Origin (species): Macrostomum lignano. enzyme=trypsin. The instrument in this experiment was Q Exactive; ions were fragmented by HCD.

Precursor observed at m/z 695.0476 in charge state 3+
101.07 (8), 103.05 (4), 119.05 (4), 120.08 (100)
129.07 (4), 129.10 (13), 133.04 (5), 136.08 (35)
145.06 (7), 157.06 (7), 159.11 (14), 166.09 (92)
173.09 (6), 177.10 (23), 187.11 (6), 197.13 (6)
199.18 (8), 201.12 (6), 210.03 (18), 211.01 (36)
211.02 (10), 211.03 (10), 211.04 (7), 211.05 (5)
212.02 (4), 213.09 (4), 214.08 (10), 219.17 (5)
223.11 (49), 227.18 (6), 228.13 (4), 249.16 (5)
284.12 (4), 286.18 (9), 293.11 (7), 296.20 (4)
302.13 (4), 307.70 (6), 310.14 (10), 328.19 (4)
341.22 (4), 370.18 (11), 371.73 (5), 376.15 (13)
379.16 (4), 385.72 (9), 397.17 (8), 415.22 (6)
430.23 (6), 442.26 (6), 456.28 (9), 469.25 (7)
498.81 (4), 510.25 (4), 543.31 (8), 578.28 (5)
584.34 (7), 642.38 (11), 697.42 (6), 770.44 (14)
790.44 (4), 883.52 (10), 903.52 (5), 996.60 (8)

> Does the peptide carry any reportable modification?
The answer is no.

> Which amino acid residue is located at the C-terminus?
Phenylalanine, symbol F.

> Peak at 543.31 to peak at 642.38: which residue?
It works out to 99.07, which fits valine (V) (residue mass 99.07).

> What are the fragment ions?
y1 (166.09); y2 (223.11); y3 (310.14); y4 (397.17); y5 (510.25); b2 (187.11); b4 (430.23); b5 (543.31); b6 (642.38); b7 (770.44); b7++ (385.72); b8 (883.52); b8++ (442.26); b9 (996.60); b9++ (498.81); y4-H2O (379.16); a2 (159.11); internal SG (145.06); internal TA (173.09); internal LL-CO (199.18); internal LS (201.12); internal LL (227.18); internal VQ (228.13); internal ETA-H2O (284.12); internal TAL (286.18); internal YE (293.11); internal ETA (302.13); internal DLV (328.19); internal LVQ (341.22); internal ETAL (415.22); internal VKDL (456.28); imm. Q (101.07); imm. F (120.08); imm. Y (136.08)

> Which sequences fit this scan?
SVKDLVQLLYETALLSSGF 99%